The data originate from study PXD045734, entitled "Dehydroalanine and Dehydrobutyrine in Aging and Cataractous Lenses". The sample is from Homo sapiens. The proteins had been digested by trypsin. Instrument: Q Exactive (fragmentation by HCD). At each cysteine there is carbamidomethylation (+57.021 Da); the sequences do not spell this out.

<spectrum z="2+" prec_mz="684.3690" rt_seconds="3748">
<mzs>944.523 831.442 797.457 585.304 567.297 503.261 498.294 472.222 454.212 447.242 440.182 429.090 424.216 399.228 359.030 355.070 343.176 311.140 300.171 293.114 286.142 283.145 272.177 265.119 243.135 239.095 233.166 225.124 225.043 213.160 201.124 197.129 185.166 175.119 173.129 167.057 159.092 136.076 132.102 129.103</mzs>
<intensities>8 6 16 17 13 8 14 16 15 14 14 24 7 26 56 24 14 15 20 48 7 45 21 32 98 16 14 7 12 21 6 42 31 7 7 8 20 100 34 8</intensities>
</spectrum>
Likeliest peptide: VLEGVWIFYEL
Chance of being right: 99%
Other candidates: nothing close
PTMs: none
Molecular formula: C69H98N12O17
Error: +4.5 ppm
Explained intensity: 68%
Backbone bonds with an ion: 6 of 10
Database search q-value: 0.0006
Source protein: Gamma-crystallin S (CRYGS, P22914)
Position in protein: 132-142
Organism: Homo sapiens
Precursor neutral mass: 1366.723 Da
Specificity: one end was not made by the enzyme
Order not shown by the fragments: V1-L2, E3-G4, W6-I7, Y9-E10
Peak annotations: y1 at 132.102 | y3 at 424.216 | b2 at 213.160 | b4 at 399.228 | b5 at 498.294 | b7 at 797.457 | b8 at 944.523 | y2-H2O at 243.135 | a2 at 185.166 | YE-CO internal at 265.119 | WI-CO internal at 272.177 | FY-CO internal at 283.145 | EGV internal at 286.142 | YE internal at 293.114 | WI internal at 300.171 | FY internal at 311.140 | GVW internal at 343.176 | FYE internal at 440.182 | WIF internal at 447.242 | EGVW internal at 472.222 | imm. Y at 136.076 | imm. W at 159.092